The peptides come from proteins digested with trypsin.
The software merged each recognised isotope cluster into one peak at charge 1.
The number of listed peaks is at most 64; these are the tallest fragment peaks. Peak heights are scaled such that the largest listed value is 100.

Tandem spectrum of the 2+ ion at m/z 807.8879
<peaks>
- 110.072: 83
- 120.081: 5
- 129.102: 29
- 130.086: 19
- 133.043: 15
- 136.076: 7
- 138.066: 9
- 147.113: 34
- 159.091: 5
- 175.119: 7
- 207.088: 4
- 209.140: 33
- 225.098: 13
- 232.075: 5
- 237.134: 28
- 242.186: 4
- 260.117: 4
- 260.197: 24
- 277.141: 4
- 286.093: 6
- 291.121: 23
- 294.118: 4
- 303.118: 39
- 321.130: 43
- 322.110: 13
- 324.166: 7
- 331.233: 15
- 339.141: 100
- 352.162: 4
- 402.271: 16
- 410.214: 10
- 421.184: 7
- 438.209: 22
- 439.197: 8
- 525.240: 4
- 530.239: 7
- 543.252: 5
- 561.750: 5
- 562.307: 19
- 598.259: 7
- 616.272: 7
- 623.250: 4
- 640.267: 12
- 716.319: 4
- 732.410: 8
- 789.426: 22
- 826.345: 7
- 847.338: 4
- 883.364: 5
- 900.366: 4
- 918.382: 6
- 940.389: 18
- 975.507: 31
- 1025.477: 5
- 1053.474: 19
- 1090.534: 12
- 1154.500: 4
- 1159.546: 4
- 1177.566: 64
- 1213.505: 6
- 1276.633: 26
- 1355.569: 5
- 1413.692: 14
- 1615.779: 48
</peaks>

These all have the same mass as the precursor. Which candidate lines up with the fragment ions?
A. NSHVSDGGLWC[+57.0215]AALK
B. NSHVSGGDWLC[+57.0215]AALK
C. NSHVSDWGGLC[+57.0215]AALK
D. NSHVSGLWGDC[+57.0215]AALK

C
b and y ion matches: 17 for A, 16 for B, 22 for C and 15 for D.

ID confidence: very strong, 99%
Interpreted peaks: immonium H = 110.072 | y1-H2O+ = 129.102 | y1-NH3+ = 130.086 | immonium C(cam) = 133.043 | y1+ = 147.113 | immonium W = 159.091 | int(SH-H2O) = 207.088 | int(HV-CO) = 209.140 | int(SH) = 225.098 | int(C[+57.0215]A) = 232.075 | int(HV) = 237.134 | y2-H2O+ = 242.186 | y2+ = 260.197 | b3-H2O+ = 321.130 | b3-NH3+ = 322.110 | int(SHV) = 324.166 | y3+ = 331.233 | b3+ = 339.141 | y4+ = 402.271 | a4+ = 410.214 | b4-NH3+ = 421.184 | b4+ = 438.209 | b5+ = 525.240 | y5+ = 562.307 | b6+ = 640.267 | y7+ = 732.410 | y8+ = 789.426 | b7+ = 826.345 | b8+ = 883.364 | b9+ = 940.389 | y9+ = 975.507 | a10+ = 1025.477 | b10+ = 1053.474 | y10+ = 1090.534 | y11-H2O+ = 1159.546 | y11+ = 1177.566 | b11+ = 1213.505 | y12+ = 1276.633 | b13+ = 1355.569 | y13+ = 1413.692